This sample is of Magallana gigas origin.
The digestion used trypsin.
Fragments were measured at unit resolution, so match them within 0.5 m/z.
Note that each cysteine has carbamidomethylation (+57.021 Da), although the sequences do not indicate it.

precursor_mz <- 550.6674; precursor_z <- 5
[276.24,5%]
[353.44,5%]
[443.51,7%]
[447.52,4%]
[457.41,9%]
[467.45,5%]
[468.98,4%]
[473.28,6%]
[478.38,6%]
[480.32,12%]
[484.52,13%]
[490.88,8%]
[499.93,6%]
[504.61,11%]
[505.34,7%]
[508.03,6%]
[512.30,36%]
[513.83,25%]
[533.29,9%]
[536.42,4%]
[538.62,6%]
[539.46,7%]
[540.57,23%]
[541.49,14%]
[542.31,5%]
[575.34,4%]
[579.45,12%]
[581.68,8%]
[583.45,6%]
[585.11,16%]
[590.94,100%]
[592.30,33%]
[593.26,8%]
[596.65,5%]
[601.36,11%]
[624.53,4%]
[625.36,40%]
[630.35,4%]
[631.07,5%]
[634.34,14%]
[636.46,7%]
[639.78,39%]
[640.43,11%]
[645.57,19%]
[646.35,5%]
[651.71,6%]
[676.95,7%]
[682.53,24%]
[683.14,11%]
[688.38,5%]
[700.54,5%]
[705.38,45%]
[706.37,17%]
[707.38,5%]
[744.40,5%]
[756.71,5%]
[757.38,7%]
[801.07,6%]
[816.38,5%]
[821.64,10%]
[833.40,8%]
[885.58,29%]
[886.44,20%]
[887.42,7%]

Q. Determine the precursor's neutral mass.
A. 2748.301 Da, the result of (m/z minus 1.00728) times 5.

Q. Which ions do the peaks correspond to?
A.
mz,ion
590.94,b15^3
705.38,y6
639.78,b16^3
592.30,y5
885.58,b15^2
513.83,b9^2
682.53,b17^3
706.37,y6 M+1
579.45,b10^2
821.64,b14^2
457.41,b8^2
833.40,y7
593.26,y5 M+1
636.46,b11^2
478.38,y4

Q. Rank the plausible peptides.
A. SHAHTYDTIMNKIEQFQLNEMAK
Confidence: 0.99
Lower-ranked matches: none found